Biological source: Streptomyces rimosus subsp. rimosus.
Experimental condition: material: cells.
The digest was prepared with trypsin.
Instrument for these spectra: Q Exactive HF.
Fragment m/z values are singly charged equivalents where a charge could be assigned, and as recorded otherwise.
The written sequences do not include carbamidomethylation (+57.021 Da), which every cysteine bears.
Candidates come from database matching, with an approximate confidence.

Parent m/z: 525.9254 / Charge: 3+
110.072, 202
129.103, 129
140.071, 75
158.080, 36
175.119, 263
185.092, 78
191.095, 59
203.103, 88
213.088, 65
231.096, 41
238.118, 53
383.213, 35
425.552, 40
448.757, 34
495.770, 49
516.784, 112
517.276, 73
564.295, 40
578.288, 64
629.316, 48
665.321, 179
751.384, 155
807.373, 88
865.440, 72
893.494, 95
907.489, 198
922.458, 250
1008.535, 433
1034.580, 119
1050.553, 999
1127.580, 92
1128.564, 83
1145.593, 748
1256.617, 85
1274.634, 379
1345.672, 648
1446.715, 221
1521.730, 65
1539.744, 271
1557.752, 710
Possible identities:
* ETAEHTRPAEAAHR | high, 99%
Modifications: none
Monoisotopic mass: 1574.7550 Da
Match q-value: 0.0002
Source protein: histidine kinase (SRIMR7_12860, A0ABY3YZW9)
Protein positions: 827-840
Protein's organism: Streptomyces rimosus
Neutral mass: 1574.754 Da
Residues whose order the peaks leave open: P8-A11, A12-H13
Annotated peaks: 175.119 [y1], 383.213 [y3], 751.384 [y7], 907.489 [y8], 1008.535 [y9], 1145.593 [y10], 1274.634 [y11], 425.552 [y11+++], 1345.672 [y12], 1446.715 [y13], 231.096 [b2], 495.770 [y9-H2O++], 1127.580 [y10-H2O], 1128.564 [y10-NH3], 564.295 [y10-H2O++], 1256.617 [y11-H2O], 213.088 [b2-H2O], 807.373 [b7-H2O], 203.103 [a2], 110.072 [imm. H]